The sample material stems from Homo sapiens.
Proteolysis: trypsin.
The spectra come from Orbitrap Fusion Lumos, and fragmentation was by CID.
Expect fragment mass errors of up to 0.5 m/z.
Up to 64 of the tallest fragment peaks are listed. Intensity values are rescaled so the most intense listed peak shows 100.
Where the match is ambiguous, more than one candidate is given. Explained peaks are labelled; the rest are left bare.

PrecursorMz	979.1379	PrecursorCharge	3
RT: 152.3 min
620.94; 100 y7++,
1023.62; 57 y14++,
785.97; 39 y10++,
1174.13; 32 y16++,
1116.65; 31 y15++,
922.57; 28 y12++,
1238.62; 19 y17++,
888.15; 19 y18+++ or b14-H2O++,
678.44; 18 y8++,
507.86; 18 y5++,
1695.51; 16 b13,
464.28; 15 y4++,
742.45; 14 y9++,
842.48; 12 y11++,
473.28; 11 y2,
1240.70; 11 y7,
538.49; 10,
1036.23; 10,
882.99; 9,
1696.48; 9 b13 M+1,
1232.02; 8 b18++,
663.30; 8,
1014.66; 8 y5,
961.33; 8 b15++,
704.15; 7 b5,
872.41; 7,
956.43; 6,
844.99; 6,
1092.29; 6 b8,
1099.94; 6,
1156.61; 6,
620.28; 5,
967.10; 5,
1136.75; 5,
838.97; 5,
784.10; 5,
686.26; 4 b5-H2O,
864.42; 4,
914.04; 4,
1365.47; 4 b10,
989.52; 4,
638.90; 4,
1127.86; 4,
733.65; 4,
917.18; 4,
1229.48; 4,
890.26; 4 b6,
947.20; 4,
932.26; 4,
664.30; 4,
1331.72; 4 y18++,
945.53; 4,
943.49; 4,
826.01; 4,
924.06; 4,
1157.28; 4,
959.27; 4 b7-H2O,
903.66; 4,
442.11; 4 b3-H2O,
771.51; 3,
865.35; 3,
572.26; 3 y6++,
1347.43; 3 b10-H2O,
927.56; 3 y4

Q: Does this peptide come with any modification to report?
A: Affirmative: carbamidomethylation on C9, a TMT 6/10/11-plex tag on K18 and a TMT 6/10/11-plex tag on K20.

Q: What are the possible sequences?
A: WSWEDWSDC(cam)LSQDPESPK(tmt)PK(tmt)
Probability: 0.99

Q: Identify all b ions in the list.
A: b5, b6, b8, b10, b13, b15 and b18.

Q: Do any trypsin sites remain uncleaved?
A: The peptide contains none.